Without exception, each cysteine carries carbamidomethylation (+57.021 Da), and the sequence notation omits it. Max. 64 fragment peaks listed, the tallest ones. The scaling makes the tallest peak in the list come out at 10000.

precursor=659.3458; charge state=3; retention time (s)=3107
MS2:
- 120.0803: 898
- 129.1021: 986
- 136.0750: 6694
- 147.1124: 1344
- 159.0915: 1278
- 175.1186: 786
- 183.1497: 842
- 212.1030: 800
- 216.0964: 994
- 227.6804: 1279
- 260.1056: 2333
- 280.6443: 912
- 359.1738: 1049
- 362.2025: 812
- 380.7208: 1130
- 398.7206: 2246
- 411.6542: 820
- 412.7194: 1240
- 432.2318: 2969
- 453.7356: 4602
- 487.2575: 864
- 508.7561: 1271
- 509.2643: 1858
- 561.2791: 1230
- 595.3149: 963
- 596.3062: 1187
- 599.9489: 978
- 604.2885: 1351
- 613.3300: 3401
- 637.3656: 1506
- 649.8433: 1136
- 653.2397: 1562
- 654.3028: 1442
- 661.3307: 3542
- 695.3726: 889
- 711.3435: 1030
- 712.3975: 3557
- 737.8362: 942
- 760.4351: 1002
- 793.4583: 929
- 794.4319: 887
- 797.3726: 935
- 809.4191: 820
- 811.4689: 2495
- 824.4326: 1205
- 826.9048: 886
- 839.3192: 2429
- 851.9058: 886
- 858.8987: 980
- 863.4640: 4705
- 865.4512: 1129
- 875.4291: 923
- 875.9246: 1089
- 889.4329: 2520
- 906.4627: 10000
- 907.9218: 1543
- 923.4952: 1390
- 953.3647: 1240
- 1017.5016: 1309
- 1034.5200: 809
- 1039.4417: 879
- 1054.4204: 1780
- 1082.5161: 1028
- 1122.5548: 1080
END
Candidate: VSQGQLVVMQPEK[Carbamyl]FQSK (90%)
Modified residues: carbamylation on K13; Formula: C86H142N24O27S; Monoisotopic mass: 1975.0197 Da; Error: -2.1 ppm; Matched intensity: 40%; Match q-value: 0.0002; Species: Homo sapiens; Observed mass: 1975.016 Da; Stretches of unproven order: V1-L6, E12-K13, Q15-S16
Matched peaks: 147.11 y1 | 362.20 y3 | 509.26 y4 | 809.42 y6 | 906.46 y7 | 453.74 y7++ | 1034.52 y8 | 613.33 b6 | 712.40 b7 | 811.47 b8 | 129.10 y1-H2O | 889.43 y7-NH3 | 1017.50 y8-NH3 | 508.76 y8-H2O++ | 595.31 b6-H2O | 596.31 b6-NH3 | 695.37 b7-NH3 | 793.46 b8-H2O | 794.43 b8-NH3 | 359.17 VMQ internal | 120.08 immonium F

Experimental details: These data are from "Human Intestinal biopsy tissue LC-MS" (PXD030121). Source organism: Homo sapiens. Biopsy ground in liquid nitrogen, TCA/acetone precipitation, urea solubilisation, reduction/alkylation, trypsin digestion; EASY-nLC 1200 nanoflow LC, Orbitrap Exploris 480, label-free. Conditions of this sample: material: colon biopsy tissue; clinical group: severe ulcerative colitis; treatment: none (no infliximab history). Peptides were produced with trypsin as the protease. The spectra come from Orbitrap Exploris 480, and fragmentation was by HCD.